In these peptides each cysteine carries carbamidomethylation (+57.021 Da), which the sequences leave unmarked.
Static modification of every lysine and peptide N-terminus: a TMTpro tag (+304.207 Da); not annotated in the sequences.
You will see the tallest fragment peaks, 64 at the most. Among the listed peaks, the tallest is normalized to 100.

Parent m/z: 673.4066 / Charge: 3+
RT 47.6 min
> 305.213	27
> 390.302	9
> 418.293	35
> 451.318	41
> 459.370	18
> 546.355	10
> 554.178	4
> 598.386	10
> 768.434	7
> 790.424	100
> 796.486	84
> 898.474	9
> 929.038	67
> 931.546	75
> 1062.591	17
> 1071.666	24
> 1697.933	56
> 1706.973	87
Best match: LQEDKPTFK (almost certain)
Mods: only the fixed ones
Elemental formula: C74[13C]21H155N15[15N]6O25
Precursor mass error: -2.5 ppm
Backbone bonds with an ion: 6 of 8
Species: Homo sapiens
Residues the ladder does not order: E3-D4, P6-T7
Marked peaks:
> 305.213	27 = intact tag
> 390.302	9 = a1
> 418.293	35 = b1
> 451.318	41 = y1
> 459.370	18 = n/a
> 546.355	10 = b2
> 554.178	4 = n/a
> 598.386	10 = y2
> 768.434	7 = n/a
> 790.424	100 = b4
> 796.486	84 = y4
> 898.474	9 = n/a
> 929.038	67 = n/a
> 931.546	75 = n/a
> 1062.591	17 = n/a
> 1071.666	24 = n/a
> 1697.933	56 = n/a
> 1706.973	87 = n/a

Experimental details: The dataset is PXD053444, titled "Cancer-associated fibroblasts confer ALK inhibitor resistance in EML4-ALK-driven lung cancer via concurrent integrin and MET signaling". Taxon: Homo sapiens. Recorded for this sample: run type: fraction series; extract: whole proteome (no phospho-enrichment); tmt channels: vehicle (DMSO) or ALK inhibitor (AL1), monoculture or coculture with fibroblasts, 4 replicates each; fraction: 19. Digested with trypsin. Spectra from Q Exactive.